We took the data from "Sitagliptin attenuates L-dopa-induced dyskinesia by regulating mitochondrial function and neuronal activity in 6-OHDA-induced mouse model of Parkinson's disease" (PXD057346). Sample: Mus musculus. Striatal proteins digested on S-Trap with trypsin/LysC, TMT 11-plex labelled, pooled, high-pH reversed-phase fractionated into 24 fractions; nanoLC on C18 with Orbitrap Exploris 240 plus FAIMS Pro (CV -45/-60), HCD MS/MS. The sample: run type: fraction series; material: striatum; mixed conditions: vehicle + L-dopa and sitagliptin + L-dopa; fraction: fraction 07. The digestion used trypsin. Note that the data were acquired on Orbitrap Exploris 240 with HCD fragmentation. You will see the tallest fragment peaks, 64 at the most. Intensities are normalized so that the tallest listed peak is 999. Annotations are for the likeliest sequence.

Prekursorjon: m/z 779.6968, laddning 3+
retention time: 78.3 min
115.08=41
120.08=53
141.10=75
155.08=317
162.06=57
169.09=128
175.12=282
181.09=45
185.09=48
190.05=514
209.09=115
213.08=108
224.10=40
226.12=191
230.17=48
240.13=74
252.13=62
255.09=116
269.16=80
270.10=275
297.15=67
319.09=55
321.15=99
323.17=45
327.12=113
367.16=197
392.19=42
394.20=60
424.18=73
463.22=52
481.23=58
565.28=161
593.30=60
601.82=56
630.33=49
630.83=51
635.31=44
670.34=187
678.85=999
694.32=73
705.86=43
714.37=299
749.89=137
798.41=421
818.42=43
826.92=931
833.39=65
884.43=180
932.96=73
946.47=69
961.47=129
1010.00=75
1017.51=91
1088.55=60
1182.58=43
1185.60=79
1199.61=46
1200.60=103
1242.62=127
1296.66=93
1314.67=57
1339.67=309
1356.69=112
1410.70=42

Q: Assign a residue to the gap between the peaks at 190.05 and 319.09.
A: Observed 129.04, residue mass 129.04, matched to glutamate (E).

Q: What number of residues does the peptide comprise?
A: Length: 22 residues.

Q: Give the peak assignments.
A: y1 (175.12); y4 (565.28); y5 (694.32); y10++ (601.82); y11++ (630.33); y12 (1356.69); y12++ (678.85); y13++ (714.37); y14++ (749.89); y15++ (798.41); y16++ (826.92); y17++ (884.43); y18++ (932.96); y19++ (961.47); y20++ (1010.00); b1 (190.05); b2 (319.09); y6-NH3 (833.39); y7-NH3 (946.47); y8-NH3 (1017.51); y9-NH3 (1088.55); y10-NH3 (1185.60); y10-NH3++ (593.30); y11-NH3 (1242.62); y12-NH3 (1339.67); y12-NH3++ (670.34); y13-NH3 (1410.70); y13-NH3++ (705.86); y16-NH3++ (818.42); b2-CH4SO (255.09); a1 (162.06); int(PA-CO) (141.10); int(PG) (155.08); int(PA) (169.09); int(PD-CO) (185.09); int(PD) (213.08); int(GPA) (226.12); int(PAA) (240.13); int(PGP) (252.13); int(GPD) (270.10); int(GPAA) (297.15); int(APGP) (323.17); int(GPDG) (327.12); int(PGPD) (367.16); int(PAAPG) (394.20); int(PGPDG) (424.18); imm. F (120.08); y11++ 13C (630.83)

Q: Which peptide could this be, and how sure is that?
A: [+42.0106]-M[+15.9949]EPGPDGPAAPGPAAIREGWFR
Conf.: confident